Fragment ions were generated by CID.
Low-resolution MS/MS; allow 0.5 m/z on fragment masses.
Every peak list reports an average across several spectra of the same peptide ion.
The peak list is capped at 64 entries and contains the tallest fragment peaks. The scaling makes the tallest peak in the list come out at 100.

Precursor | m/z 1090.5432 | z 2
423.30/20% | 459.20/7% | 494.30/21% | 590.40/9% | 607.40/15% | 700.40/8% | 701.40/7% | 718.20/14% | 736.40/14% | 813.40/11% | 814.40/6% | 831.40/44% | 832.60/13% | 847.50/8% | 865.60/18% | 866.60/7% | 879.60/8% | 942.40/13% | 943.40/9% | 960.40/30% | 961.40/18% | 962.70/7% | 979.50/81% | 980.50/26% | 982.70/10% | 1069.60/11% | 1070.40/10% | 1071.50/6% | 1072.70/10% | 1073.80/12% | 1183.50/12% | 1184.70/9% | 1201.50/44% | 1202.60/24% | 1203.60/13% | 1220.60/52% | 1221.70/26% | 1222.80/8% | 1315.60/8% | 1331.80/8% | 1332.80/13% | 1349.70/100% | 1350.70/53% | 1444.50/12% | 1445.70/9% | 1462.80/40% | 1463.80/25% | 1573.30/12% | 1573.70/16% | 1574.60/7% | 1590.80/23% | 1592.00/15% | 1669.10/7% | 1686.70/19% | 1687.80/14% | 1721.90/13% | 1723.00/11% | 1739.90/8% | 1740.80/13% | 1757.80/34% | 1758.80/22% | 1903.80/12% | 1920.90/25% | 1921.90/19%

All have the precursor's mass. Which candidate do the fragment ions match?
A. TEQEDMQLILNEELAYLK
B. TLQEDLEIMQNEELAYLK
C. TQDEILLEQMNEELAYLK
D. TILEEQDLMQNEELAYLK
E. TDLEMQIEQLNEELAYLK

Choose E, TDLEMQIEQLNEELAYLK.

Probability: 0.99
Fragment assignments:
y3: 423.30
y4: 494.30
y5: 607.40
y6: 736.40
y7: 865.60
y8: 979.50
y10: 1220.60
y11: 1349.70
y12: 1462.80
y13: 1590.80
y14: 1721.90
y16^2: 982.70
b4: 459.20
b6: 718.20
b7: 831.40
b8: 960.40
b10: 1201.50
b11: 1315.60
b13: 1573.70
b14: 1686.70
b15: 1757.80
b16: 1920.90
y5-NH3: 590.40
y7-H2O: 847.50
b6-H2O: 700.40
b7-H2O: 813.40
b8-H2O: 942.40
b10-H2O: 1183.50
b15-H2O: 1739.90
b15-NH3: 1740.80
b16-NH3: 1903.80
b7+i: 832.60
y7+i: 866.60
b8+i: 961.40
y8+i: 980.50
b10-H2O+i: 1184.70
y10+i: 1221.70
y11+i: 1350.70
y12+i: 1463.80
b13+i: 1574.60
y13+i: 1592.00
b14+i: 1687.80
y14+i: 1723.00
b15+i: 1758.80
b16+i: 1921.90